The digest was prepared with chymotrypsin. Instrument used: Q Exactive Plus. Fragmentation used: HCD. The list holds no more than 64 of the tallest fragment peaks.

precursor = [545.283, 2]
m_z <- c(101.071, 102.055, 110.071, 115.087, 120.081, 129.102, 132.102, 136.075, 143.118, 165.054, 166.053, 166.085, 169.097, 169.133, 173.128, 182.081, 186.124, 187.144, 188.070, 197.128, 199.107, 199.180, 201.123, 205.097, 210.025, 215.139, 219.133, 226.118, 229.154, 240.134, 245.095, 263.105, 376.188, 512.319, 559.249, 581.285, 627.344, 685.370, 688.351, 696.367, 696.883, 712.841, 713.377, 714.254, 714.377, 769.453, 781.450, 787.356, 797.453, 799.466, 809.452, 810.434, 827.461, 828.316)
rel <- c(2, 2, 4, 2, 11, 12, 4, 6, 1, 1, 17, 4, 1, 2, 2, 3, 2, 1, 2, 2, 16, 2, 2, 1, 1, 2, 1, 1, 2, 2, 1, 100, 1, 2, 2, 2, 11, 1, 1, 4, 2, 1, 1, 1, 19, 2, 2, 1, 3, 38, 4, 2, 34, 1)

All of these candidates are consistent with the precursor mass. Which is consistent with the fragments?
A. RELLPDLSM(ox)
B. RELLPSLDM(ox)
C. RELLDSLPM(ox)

It's C: RELLDSLPM(ox).

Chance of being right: 99%
Fragment ions:
* 263.105 = y2
* 799.466 = a7
* 827.461 = b7
* 714.377 = b6
* 166.053 = y1
* 199.107 = y2-CH4SO
* 627.344 = b5
* 696.367 = b6-H2O
* 809.452 = b7-H2O
* 512.319 = b4
* 173.128 = internal SL-CO
* 201.123 = internal SL
* 102.055 = Imm-E
* 810.434 = b7-NH3
* 245.095 = y2-H2O
* 376.188 = y3